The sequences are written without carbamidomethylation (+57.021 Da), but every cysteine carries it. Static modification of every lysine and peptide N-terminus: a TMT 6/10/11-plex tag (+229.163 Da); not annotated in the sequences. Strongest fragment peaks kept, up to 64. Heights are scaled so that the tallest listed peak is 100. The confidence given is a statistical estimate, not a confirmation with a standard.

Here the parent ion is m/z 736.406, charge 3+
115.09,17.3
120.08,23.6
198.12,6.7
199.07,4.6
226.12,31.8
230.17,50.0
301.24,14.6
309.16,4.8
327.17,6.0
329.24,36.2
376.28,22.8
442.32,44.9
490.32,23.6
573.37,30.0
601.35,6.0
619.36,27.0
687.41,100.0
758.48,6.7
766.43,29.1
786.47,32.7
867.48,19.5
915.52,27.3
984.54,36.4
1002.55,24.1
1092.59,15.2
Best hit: VIMNVESLPQTFENK, 99%
Modifications: only the fixed ones
Elemental formula: C93[13C]8H165N21[15N]2O29S
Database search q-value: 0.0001
Protein's organism: Danio rerio
Precursor neutral mass: 2206.196 Da
Peak labels:
mz,ion
376.28,y1
490.32,y2
619.36,y3
766.43,y4
867.48,y5
1092.59,y7
329.24,b1
442.32,b2
573.37,b3
687.41,b4
786.47,b5
915.52,b6
1002.55,b7
601.35,y3-H2O
984.54,b7-H2O
301.24,a1
758.48,a5
198.12,PQ-CO internal
226.12,PQ internal
309.16,PQT-H2O internal
327.17,PQT internal
120.08,Imm-F
230.17,intact tag

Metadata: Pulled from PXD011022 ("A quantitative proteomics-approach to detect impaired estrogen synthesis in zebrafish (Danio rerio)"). Organism(s): Danio rerio. The protein sample was treated with trypsin for digestion. Which instrument? Q Exactive.